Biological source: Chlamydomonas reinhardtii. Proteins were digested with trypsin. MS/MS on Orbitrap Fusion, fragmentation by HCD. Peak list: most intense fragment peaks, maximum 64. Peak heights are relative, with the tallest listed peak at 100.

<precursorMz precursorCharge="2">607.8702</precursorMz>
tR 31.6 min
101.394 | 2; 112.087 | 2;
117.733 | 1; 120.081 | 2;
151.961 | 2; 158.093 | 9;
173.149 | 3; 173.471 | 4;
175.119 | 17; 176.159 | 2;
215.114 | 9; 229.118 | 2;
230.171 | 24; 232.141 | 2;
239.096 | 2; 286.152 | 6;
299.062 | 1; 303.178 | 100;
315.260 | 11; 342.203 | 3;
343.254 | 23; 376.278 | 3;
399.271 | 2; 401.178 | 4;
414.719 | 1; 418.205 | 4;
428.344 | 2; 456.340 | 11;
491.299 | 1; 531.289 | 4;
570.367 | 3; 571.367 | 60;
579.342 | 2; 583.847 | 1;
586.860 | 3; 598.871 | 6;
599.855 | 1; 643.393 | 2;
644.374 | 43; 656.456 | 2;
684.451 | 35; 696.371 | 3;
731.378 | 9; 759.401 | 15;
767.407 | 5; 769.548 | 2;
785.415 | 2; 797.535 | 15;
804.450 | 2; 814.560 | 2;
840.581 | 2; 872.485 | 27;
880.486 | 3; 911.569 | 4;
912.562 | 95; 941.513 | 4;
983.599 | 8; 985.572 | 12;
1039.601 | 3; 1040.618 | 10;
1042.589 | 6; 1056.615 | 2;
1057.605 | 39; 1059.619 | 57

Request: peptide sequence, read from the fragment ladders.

Precursor at m/z 607.8702 and 2+, hence neutral mass 1213.726 Da.

With water plus a proton (19.018) as the starting point, the y ladder from the C-terminus reads:
y1 175.119: +156.101 = R
y2 232.141: +57.022 = G
y3 303.178: +71.037 = A
y4 418.205: +115.027 = tentatively D
y5 531.289: +113.084 = L/I
y6 644.374: +113.085 = L/I
y7 759.401: +115.027 = D
y8 872.485: +113.084 = L/I
Last y -> MH+ (whole peptide): 342.25 = L/I with the terminal +229.16

b-ion series, N-terminus onward, starting at 1.007 (a proton):
b1 343.254: +342.247 = L/I with the terminal +229.16
b2 456.340: +113.086 = L/I
b3 571.367: +115.027 = D
b4 684.451: +113.084 = L/I
b5 797.535: +113.084 = L/I
b6 912.562: +115.027 = tentatively D
b7 983.599: +71.037 = A
b8 1040.618: +57.019 = G
What remains between the final b ion and the whole peptide (MH+, less water)? 156.10 = R

Partial sequence: (+229.16)-LLDLL(115.027 Da)AGR. L stands for leucine or isoleucine, which have the same mass.

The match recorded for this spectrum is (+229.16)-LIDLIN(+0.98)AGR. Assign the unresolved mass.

115.027 Da is N(+0.98), whose residues add up to 115.027.
The peptide's calculated mass is 1213.723 Da.

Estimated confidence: 0.99
Identified fragments: {"112.087": "imm(R-NH3)", "158.093": "y(1)-NH3+", "175.119": "y(1)+", "215.114": "y(2)-NH3+", "229.118": "internal-ID", "230.171": "tag ion", "232.141": "y(2)+", "286.152": "y(3)-NH3+", "303.178": "y(3)+", "315.260": "a(1)+", "342.203": "internal-IDL", "343.254": "b(1)+", "401.178": "y(4)-NH3+", "418.205": "y(4)+", "428.344": "a(2)+", "456.340": "b(2)+", "531.289": "y(5)+", "571.367": "b(3)+", "598.871": "precursor-H2O++", "644.374": "y(6)+", "656.456": "a(4)+", "684.451": "b(4)+", "759.401": "y(7)+", "797.535": "b(5)+", "872.485": "y(8)+", "912.562": "b(6)+", "983.599": "b(7)+", "1040.618": "b(8)+"}